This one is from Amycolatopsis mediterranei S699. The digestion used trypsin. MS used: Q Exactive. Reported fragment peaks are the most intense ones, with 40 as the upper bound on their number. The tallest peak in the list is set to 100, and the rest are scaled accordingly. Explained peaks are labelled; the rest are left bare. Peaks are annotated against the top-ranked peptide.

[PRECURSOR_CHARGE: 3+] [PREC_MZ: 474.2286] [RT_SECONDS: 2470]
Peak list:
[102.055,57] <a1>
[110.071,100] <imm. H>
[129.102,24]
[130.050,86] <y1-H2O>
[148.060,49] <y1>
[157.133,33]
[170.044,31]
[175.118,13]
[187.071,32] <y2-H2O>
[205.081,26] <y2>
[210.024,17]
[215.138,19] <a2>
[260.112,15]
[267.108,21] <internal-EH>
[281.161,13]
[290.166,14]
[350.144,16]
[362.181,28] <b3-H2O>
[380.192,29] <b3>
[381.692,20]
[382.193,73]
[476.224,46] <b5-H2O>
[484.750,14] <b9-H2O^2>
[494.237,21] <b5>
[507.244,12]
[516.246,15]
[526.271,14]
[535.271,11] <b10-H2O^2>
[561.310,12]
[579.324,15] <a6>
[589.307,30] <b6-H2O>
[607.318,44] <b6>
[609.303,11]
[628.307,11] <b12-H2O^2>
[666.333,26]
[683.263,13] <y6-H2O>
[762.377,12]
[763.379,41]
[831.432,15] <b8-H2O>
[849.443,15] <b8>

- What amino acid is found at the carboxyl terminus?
  Glutamate [E].

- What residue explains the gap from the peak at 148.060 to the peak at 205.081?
  It works out to 57.021, which fits glycine (G) (residue mass 57.021).

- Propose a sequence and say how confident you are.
  EIHGGLLEHTEGE (confidence 99%)

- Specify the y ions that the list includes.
  y1 and y2.

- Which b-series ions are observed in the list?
  b3, b5, b6 and b8.